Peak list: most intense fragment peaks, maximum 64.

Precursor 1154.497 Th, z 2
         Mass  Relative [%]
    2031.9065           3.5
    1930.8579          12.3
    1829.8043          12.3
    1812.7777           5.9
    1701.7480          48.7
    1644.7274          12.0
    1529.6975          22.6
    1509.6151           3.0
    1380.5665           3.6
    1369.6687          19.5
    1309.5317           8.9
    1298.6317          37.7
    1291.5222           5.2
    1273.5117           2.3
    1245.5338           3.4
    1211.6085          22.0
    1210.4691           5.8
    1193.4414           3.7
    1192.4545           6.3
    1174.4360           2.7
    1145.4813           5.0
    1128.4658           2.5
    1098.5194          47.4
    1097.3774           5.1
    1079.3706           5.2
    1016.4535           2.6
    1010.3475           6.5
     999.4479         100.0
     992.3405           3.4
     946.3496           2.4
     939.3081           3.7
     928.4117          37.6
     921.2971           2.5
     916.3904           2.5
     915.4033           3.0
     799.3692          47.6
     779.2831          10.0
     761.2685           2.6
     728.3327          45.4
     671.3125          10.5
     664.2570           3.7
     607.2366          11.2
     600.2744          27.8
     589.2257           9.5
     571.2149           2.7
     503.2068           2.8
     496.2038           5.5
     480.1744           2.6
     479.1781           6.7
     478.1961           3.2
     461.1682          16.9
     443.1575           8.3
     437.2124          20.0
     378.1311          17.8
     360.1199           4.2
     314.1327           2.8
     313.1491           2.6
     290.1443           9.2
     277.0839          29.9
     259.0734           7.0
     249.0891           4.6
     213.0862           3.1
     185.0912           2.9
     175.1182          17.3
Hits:
1) M[Dioxidation]ETTQGDC[Carbamidomethyl]AALVAEAGAYFDR | fair
Ion assignments: 175.1182 y1 | 290.1443 y2 | 437.2124 y3 | 600.2744 y4 | 671.3125 y5 | 728.3327 y6 | 799.3692 y7 | 928.4117 y8 | 999.4479 y9 | 1079.3706 b10-H2O | 1097.3774 b10 | 1098.5194 y10 | 1145.4813 precursor-H2O++ | 1192.4545 b11-H2O | 1193.4414 b11-NH3 | 1210.4691 b11 | 1211.6085 y11 | 1291.5222 b12-H2O | 1309.5317 b12 | 1380.5665 b13 | 1509.6151 b14

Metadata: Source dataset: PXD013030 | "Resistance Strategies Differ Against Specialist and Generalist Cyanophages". Sample conditions: organism: Synechococcus; treatment: cyanophage infection. The protease used was trypsin. Instrument used: Q Exactive. Fragmentation used: HCD.